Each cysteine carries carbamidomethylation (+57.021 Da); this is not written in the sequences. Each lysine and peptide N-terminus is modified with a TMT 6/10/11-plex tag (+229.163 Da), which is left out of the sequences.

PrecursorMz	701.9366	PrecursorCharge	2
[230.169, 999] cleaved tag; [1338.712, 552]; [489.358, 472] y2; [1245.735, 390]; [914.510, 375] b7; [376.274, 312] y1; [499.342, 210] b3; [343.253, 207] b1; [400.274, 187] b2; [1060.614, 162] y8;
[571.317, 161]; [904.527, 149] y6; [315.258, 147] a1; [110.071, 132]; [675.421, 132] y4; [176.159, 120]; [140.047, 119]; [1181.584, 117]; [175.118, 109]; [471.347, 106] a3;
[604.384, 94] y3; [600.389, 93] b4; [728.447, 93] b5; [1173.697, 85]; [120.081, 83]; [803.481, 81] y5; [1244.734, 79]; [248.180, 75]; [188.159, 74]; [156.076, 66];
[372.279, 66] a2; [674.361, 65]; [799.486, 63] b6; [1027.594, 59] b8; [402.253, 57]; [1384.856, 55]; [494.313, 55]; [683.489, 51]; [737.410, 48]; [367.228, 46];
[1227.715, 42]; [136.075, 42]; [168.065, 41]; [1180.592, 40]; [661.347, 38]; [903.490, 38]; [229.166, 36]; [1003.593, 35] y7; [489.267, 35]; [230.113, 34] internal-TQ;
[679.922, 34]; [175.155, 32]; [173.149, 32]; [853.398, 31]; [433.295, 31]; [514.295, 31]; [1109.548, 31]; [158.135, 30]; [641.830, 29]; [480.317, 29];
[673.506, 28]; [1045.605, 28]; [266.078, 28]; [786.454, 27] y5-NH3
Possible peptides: {"LGVTQADIK": "near certain"}
Modified residues: only the fixed ones
Elemental formula: C57[13C]8H113N13[15N]2O18
Monoisotopic mass: 1401.8597 Da
Precursor mass error: -0.8 ppm
Bond coverage: 8 of 8
Protein match: Uncharacterized protein (NEMVEDRAFT_v1g242387, A7S2H2)
Location: 99-107

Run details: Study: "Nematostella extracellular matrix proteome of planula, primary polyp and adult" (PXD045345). Sample source (organism): Nematostella vectensis. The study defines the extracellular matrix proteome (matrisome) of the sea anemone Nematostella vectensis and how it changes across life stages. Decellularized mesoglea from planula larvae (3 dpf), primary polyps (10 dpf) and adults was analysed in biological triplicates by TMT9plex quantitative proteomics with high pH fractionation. The digesting enzyme was trypsin. These spectra were measured on Q Exactive.